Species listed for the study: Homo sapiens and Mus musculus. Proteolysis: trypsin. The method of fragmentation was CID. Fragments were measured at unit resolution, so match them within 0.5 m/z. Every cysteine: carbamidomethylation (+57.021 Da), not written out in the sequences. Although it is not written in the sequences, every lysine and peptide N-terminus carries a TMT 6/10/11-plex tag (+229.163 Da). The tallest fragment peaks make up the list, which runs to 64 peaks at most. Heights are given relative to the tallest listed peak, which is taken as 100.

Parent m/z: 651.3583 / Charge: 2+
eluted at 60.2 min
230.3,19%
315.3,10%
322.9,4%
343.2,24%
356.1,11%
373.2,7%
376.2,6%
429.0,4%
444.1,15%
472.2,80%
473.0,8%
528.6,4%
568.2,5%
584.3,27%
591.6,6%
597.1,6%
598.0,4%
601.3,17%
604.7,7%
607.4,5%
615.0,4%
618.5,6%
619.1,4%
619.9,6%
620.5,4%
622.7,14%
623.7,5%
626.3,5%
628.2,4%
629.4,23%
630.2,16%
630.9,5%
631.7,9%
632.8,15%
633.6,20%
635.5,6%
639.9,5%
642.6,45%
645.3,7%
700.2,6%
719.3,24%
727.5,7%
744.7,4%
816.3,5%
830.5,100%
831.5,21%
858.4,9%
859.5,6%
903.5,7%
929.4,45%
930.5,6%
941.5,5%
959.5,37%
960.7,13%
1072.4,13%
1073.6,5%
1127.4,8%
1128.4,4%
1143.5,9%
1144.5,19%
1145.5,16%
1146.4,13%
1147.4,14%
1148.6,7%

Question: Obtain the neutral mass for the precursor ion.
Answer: It is 1300.702 Da, since (m/z − 1.00728) × 2 gives that value.

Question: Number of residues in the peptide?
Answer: It has 10 residues.

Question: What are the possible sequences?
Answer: LEPGTMAPTR
How sure: high, 99%

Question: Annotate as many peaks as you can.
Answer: 373.2 is y3, 444.1 is y4, 830.5 is y8, 959.5 is y9, 343.2 is b1, 472.2 is b2, 626.3 is b4, 727.5 is b5, 858.4 is b6, 929.4 is b7, 1127.4 is b9, 356.1 is y3-NH3, 941.5 is y9-H2O, 315.3 is a1, 642.6 is p-H2O²⁺, 473.0 is b2+i, 831.5 is y8+i, 930.5 is b7+i, 1128.4 is b9+i

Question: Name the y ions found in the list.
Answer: y3, y4, y8 and y9.

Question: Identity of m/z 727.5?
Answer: The ion b5 gives the peak at m/z 727.5; it corresponds to the first 5 residues (LEPGT), charge 1+.